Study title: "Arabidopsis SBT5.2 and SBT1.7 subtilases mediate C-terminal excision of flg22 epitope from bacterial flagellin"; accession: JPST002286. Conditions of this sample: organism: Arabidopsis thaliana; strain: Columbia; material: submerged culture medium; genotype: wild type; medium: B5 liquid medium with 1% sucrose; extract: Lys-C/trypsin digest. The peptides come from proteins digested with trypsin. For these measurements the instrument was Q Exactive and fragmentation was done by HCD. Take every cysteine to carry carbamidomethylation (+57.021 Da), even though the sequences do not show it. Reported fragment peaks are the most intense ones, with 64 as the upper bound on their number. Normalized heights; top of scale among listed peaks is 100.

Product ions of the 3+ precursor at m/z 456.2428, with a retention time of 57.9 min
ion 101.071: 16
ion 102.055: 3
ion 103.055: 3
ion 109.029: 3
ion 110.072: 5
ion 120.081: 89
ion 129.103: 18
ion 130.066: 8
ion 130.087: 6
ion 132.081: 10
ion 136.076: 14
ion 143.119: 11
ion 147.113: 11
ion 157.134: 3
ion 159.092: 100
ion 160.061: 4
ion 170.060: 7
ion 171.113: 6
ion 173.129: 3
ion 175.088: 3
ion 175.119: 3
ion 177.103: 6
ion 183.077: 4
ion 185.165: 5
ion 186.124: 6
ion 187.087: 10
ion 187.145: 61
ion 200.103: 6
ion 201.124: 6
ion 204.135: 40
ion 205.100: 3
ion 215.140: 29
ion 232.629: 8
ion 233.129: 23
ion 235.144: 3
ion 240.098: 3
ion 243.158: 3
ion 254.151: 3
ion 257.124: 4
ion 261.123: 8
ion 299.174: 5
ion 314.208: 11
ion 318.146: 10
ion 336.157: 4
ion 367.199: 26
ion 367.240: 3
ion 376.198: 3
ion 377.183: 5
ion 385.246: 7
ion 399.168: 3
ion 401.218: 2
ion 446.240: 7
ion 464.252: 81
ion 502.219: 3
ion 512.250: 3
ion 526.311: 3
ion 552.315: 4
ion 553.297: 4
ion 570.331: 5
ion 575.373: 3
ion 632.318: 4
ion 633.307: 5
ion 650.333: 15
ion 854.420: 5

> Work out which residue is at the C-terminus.
Lysine [K].

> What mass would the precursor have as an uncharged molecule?
The expression (m/z − 1.00728) × 3 evaluates to 1365.707 Da.

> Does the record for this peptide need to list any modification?
Modifications to report: none.

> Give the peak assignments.
147.113 y1 +K, 204.135 y2 +G, 367.199 y3 +Y, 464.252 y4 +P, 232.629 y4^2+, 650.333 y5 +W, 854.420 y7 +GF, 215.140 b2 +TL, 314.208 b3 +V, 385.246 b4 +A, 570.331 b6 +QG, 129.103 y1-18, 130.087 y1-17, 186.124 y2-18, 446.240 y4-18, 633.307 y5-17, 552.315 b6-18, 553.297 b6-17, 187.145 a2, 143.119 internal VA-28, 171.113 internal VA, 177.103 internal GF-28, 200.103 internal AQ, 205.100 internal GF, 233.129 internal PY-28, 257.124 internal AQG, 261.123 internal PY, 299.174 internal VAQ, 318.146 internal PYG, 101.071 imm(Q), 120.081 imm(F), 136.076 imm(Y), 159.092 imm(W)

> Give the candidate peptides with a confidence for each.
TLVAQGFWPYGK 0.99

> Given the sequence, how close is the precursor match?
With a calculated m/z of 456.2433, the error comes to -1.1 ppm.

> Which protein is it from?
GDSL esterase/lipase 22 (GLL22, Q1H583, Arabidopsis thaliana), residues 56 to 67; the same sequence is also encoded elsewhere (other genes: 3).

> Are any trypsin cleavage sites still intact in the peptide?
None.